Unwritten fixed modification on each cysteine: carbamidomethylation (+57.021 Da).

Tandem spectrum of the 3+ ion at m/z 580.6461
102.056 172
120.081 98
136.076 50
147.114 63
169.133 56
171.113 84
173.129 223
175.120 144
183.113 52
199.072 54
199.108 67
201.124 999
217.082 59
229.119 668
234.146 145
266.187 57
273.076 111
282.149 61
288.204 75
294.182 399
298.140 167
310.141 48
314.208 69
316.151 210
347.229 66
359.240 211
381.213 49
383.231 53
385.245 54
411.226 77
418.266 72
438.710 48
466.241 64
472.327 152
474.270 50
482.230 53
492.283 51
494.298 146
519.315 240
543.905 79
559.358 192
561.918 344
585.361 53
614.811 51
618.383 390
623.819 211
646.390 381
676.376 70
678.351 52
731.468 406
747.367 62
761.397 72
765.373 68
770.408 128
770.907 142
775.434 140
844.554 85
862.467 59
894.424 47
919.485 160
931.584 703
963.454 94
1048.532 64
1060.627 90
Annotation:
175.12 → y1 +R
288.20 → y2 +L
359.24 → y3 +A
472.33 → y4 +L
559.36 → y5 +S
646.39 → y6 +S
775.43 → y7 +E
862.47 → y8 +S
919.49 → y9 +G
1048.53 → y10 +E
623.82 → y12++ +PT
770.41 → y15++ +PPV
201.12 → b2 +IS
494.30 → b5 +PPV
614.81 → y12-H2O++
761.40 → y15-H2O++
183.11 → b2-H2O
173.13 → a2
294.18 → int(PPV)
381.21 → int(SPPV)
385.25 → int(SLAL)
492.28 → int(PPVPT)
102.06 → E immonium
770.91 → y15++ isotope
First choice: ISPPVPTEGSESSLALR (confident)
Modifications: none; Elemental formula: C75H126N20O27; Calculated monoisotopic mass: 1738.9101 Da; Cleavages seen: 12 of 16

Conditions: The sample analysed here came from Homo sapiens. Sample conditions: material: colorectal tissue, microdissected cells (FFPE); clinical group: adenoma. Peptides were generated by digestion with trypsin. How were the ions fragmented? By HCD.